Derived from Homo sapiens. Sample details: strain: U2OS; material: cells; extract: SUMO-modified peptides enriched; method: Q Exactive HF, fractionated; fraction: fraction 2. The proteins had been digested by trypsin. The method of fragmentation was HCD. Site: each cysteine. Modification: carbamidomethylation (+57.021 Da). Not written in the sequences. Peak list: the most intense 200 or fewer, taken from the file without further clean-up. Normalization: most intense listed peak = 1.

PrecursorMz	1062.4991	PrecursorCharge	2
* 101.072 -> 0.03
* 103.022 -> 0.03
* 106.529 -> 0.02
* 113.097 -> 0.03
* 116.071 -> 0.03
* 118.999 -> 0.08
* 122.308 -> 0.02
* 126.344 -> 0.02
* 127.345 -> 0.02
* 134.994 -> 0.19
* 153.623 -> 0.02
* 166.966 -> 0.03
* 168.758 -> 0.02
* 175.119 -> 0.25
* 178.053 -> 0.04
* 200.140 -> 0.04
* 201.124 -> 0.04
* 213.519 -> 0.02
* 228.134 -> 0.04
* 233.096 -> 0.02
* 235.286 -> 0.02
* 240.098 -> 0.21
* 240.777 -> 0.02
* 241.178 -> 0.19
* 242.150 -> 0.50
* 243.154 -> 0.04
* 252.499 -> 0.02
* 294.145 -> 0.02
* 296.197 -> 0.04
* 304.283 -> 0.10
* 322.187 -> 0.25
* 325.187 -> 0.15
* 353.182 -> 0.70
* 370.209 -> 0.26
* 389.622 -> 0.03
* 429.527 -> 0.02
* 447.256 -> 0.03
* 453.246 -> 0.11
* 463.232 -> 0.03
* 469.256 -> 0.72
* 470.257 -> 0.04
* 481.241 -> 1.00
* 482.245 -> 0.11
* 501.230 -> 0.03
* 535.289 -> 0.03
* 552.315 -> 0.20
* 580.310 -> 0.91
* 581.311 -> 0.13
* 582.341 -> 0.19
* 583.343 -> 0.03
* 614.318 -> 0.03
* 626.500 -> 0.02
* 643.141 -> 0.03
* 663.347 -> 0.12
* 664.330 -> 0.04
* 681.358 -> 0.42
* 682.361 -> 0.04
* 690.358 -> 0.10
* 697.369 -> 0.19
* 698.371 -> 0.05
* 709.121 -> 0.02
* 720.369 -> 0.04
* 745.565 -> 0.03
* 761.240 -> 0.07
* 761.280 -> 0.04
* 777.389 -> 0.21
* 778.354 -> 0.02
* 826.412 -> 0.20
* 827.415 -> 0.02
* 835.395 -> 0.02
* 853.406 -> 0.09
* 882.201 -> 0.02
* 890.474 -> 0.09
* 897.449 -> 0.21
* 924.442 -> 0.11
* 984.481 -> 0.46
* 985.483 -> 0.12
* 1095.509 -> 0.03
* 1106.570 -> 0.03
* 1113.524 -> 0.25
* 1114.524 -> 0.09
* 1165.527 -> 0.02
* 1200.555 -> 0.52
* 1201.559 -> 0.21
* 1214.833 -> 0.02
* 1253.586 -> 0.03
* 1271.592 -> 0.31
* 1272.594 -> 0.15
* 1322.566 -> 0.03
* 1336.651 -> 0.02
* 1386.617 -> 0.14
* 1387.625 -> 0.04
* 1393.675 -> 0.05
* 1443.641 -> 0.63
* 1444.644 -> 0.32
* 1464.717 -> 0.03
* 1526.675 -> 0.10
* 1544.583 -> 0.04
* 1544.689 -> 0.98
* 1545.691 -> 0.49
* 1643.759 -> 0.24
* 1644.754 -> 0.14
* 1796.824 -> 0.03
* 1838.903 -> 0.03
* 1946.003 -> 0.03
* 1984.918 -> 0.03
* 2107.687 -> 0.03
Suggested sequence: [-17.0265]-QQLQVTGDASESAEDIFFR
Confidence: 99%
Alternatives: nothing close
Modified residues: cyclisation to pyroglutamate on the N-terminus
Calculated monoisotopic mass: 2122.9807 Da
Cleavages seen: 17 of 18
Protein: Splicing factor Cactin (CACTIN, Q8WUQ7)
Protein positions: 590-608
Taxon: Homo sapiens
Precursor neutral mass: 2122.984 Da
Stretches of unproven order: Q1-Q2
Annotated peaks: 481.241 (b4), 1544.689 (y14), 580.310 (b5), 469.256 (y3), 353.182 (b3), 1443.641 (y13), 1200.555 (y10), 242.150 (int(QL)), 1545.691 (y14 13C), 984.481 (y8), 681.358 (b6), 1444.644 (y13 13C), 1271.592 (y11), 370.209 (int(QLQ)), 322.187 (y2), 1113.524 (y9), 175.119 (y1), 1643.759 (y15), 1201.559 (y10 13C), 240.098 (b2), 897.449 (y7), 826.412 (y6), 552.315 (a5), 582.341 (y4), 697.369 (y5), 325.187 (a3), 1272.594 (y11 13C), 1386.617 (y12), 1644.754 (y15 13C), 581.311 (b5 13C), 985.483 (y8 13C), 663.347 (b6-H2O), 453.246 (a4), 924.442 (b9), 482.245 (b4 13C), 1526.675 (y14-H2O), 853.406 (b8), 1114.524 (y9 13C), 698.371 (y5 13C), 200.140 (int(QV-CO)), 720.369 (b7-H2O), 682.361 (b6 13C), 228.134 (int(QV)), 243.154 (int(QL) 13C), 1387.625 (y12 13C), 470.257 (y3 13C), 201.124 (int(VT)), 664.330 (b6-NH3), 583.343 (y4 13C), 101.072 (immonium Q), 463.232 (b4-H2O), 1095.509 (y9-H2O), 1253.586 (y11-H2O), 827.415 (y6 13C), 835.395 (b8-H2O)